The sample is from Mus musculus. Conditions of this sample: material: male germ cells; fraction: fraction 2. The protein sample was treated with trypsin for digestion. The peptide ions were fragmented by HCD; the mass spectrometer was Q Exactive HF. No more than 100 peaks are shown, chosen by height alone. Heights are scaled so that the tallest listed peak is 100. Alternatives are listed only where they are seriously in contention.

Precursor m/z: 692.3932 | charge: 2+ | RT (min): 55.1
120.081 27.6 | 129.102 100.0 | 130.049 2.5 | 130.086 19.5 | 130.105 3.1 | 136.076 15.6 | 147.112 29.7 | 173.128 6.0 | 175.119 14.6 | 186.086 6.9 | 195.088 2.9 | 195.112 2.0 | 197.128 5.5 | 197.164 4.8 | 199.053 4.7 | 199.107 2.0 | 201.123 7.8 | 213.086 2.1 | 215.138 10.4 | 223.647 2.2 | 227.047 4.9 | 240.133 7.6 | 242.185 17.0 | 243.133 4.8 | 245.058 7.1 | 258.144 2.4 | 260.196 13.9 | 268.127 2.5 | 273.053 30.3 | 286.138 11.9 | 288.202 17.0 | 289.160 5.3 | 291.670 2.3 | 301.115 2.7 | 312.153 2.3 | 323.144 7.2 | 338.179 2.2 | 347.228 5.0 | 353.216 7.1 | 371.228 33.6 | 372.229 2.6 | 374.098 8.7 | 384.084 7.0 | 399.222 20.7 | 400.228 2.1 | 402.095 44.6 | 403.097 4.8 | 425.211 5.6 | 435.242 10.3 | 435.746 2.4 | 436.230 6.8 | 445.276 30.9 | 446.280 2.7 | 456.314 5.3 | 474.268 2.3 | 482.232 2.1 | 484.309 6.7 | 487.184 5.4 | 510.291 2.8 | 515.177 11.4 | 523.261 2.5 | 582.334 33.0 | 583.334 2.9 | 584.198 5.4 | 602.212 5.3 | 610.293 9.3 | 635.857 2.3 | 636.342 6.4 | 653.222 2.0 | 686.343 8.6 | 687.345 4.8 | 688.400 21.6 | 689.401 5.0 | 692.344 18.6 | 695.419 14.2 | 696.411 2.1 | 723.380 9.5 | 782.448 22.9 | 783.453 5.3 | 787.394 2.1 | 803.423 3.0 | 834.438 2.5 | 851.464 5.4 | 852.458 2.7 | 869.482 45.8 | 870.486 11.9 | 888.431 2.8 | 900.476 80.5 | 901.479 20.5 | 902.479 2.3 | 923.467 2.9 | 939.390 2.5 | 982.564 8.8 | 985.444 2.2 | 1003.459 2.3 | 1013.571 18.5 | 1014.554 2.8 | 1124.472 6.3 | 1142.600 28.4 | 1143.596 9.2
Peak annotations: y1 +R (175.119); y2 +L (288.202); y4 +GE (474.268); y6 +TL (688.400); y7 +D (803.423); y8 +P (900.476); y10 +EL (1142.600); y11++ +K (635.857); b2 +LK (242.185); b3 +E (371.228); b4 +L (484.309); b7++ +PDT (399.222); b3-H2O (353.216); a4 (456.314); b3 iso1 (372.229); y6 iso1 (689.401); y8 iso1 (901.479); y8 iso2 (902.479); y10 iso1 (1143.596)
Proposed peptides:
#1 LKELPDTLGELR, 99%
PTMs: none | Chemical formula: C61H106N16O20 | Calculated monoisotopic mass: 1382.7769 Da | Mass error: -3.7 ppm | Bonds covered: 10 of 11 | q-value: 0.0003 | Organism: Mus musculus | Measured neutral mass: 1382.772 Da | Order taken from the database: G9-E10